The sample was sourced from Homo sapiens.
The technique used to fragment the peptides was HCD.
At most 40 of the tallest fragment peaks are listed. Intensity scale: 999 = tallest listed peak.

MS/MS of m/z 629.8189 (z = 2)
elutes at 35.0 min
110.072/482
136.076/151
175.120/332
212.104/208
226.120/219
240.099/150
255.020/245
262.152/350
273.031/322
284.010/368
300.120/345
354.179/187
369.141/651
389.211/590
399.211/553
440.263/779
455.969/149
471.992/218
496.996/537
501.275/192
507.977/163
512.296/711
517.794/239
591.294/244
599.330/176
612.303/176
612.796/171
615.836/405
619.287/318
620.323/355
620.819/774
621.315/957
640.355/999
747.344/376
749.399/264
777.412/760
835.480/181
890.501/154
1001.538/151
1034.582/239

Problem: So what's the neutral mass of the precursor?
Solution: 1257.623 Da, obtained as 2 × (m/z − 1.00728).

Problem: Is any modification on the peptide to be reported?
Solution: Yes, cyclisation to pyroglutamate on the N-terminus.

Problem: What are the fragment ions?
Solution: 175.120 (y1) | 262.152 (y2) | 399.211 (y3) | 512.296 (y4) | 640.355 (y5) | 777.412 (y6) | 389.211 (y6 2+) | 890.501 (y7) | 369.141 (b3) | 619.287 (b5) | 747.344 (b6) | 1001.538 (y8-NH3) | 501.275 (y8-NH3 2+) | 591.294 (a5) | 620.819 (precursor-H2O 2+) | 110.072 (imm(H))

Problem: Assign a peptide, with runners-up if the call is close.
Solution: [Gln->pyro-Glu]-QEQLHQLHSR
Probability: 0.98

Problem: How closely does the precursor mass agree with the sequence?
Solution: The computed m/z is 629.8180; the error is therefore +1.4 ppm.

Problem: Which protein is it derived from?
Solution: Dynactin subunit 1 (DCTN1, Q14203), residues 1266 to 1275.

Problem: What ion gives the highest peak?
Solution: The peak at m/z 640.355 is assigned to y5, which represents the last 5 residues (QLHSR), charge 1+.